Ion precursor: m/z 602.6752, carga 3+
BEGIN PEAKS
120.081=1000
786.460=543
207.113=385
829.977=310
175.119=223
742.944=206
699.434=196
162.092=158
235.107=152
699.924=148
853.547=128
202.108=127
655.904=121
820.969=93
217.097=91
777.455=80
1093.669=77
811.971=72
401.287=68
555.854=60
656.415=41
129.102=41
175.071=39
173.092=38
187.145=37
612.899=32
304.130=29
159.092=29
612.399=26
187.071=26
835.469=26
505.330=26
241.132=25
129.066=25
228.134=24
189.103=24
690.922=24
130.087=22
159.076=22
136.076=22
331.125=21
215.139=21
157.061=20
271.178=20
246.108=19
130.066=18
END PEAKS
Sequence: FSSSSSITRPLIEILR
P(correct): 99%
Modified residues: none; Elemental formula: C80H136N22O25; Share of listed intensity explained: 81%; Bonds covered: 11 of 15; Observed mass: 1805.004 Da
Ions assigned:
| m/z | ion |
|---|---|
| 120.081 | Imm-F |
| 157.061 | int(SS-H2O) |
| 175.071 | int(SS) |
| 175.119 | y1 |
| 187.145 | int(IT-CO) |
| 207.113 | a2 |
| 215.139 | int(IT) |
| 217.097 | b2-H2O |
| 235.107 | b2 |
| 271.178 | y2-NH3 |
| 304.130 | b3-H2O |
| 401.287 | y3 |
| 505.330 | y8(2+) |
| 555.854 | y9(2+) |
| 612.399 | y10(2+) |
| 612.899 | y10(2+) iso1 |
| 655.904 | y11(2+) |
| 690.922 | y12-NH3(2+) |
| 699.434 | y12(2+) |
| 742.944 | y13(2+) |
| 777.455 | y14-H2O(2+) |
| 786.460 | y14(2+) |
| 820.969 | y15-H2O(2+) |
| 829.977 | y15(2+) |
| 853.547 | y7 |
| 1093.669 | y9-NH3 |

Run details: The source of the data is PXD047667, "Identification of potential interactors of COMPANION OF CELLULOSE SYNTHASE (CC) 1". The biological material was derived from Arabidopsis thaliana. Recorded for this sample: material: seedlings; time: 10 days growth; medium: liquid half-strength Murashige and Skoog with 1% sucrose; extract: microsomal fraction, anti-GFP immunoprecipitation. Digestion enzyme: trypsin. Fragment spectra were generated by HCD and measured on Q Exactive HF.